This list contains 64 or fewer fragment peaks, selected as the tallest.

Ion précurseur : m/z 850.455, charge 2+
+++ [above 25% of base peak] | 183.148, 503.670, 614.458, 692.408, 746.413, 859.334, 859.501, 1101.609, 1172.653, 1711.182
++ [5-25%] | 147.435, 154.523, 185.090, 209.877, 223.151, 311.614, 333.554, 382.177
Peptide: AMDPIAELLSQLSGVR
Probability: 0.90
Runners-up: none
Modified residues: none
Formula: C73H126N20O24S
Calculated mass: 1698.8975 Da
Explained intensity: 45%
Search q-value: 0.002
Protein: E3 ubiquitin-protein ligase KCMF1 (KCMF1, Q9P0J7)
Residues: 195-210
Observed mass: 1698.895 Da
Annotation: 746.413 is y7 | 859.501 is y8 | 1101.609 is y10 | 1172.653 is y11

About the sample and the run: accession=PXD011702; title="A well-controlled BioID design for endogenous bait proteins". Species of origin: Homo sapiens. Sample conditions: strain: HCT116; material: cells; treatment: doxorubicin and biotin; dose: doxorubicin 1 µM; biotin 50 µM; time: 24 h; medium: McCoy's 5A with dialyzed FBS; extract: streptavidin enrichment of biotinylated proteins. enzyme=trypsin. The instrument in this experiment was Q Exactive. Charge deconvolution was applied to those fragments whose charge was readable.